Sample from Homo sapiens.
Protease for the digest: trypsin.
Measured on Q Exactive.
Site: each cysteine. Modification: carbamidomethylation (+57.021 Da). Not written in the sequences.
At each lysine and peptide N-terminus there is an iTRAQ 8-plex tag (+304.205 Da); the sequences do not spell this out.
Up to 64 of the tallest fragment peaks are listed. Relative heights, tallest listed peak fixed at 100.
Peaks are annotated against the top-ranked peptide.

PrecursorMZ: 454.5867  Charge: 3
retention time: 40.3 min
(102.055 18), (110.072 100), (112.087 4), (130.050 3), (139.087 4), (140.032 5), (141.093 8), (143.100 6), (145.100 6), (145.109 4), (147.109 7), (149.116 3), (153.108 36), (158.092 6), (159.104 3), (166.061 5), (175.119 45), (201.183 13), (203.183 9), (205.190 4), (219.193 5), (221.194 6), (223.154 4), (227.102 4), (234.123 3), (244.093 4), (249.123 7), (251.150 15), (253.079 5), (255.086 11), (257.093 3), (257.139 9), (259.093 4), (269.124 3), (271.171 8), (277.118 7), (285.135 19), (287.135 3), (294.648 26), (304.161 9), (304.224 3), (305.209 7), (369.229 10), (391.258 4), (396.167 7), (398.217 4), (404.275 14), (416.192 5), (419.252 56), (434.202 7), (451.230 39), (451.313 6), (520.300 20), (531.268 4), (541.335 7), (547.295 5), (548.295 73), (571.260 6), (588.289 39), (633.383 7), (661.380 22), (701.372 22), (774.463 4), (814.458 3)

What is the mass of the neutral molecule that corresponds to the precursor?
M = (m/z − 1.00728) × 3 = 1360.738 Da.

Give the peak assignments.
110.072,immonium H
548.295,b2
419.252,b1
175.119,y1
451.230,y3
588.289,y4
294.648,y4 2+
701.372,y5
661.380,b3
520.300,a2
285.135,int HF
102.055,immonium E
251.150,int LH
257.139,int HF-CO
304.161,y2
633.383,a3
277.118,int FE
434.202,y3-NH3
249.123,int FE-CO
571.260,y4-NH3
158.092,y1-NH3
774.463,b4
398.217,int LHF
223.154,int LH-CO
112.087,immonium R-NH3
391.258,a1
531.268,b2-NH3
287.135,y2-NH3
814.458,y6

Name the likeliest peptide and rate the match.
NELLHFER
How sure: near certain, 99%

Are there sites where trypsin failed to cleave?
None were missed.

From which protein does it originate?
Basement membrane-specific heparan sulfate proteoglycan core protein (HSPG2, P98160), residues 3347 to 3354.

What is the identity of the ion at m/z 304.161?
The ion observed at m/z 304.161 is y2. It represents the last 2 residues (ER), charge 1+.

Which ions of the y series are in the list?
y1, y2, y3, y4, y5 and y6.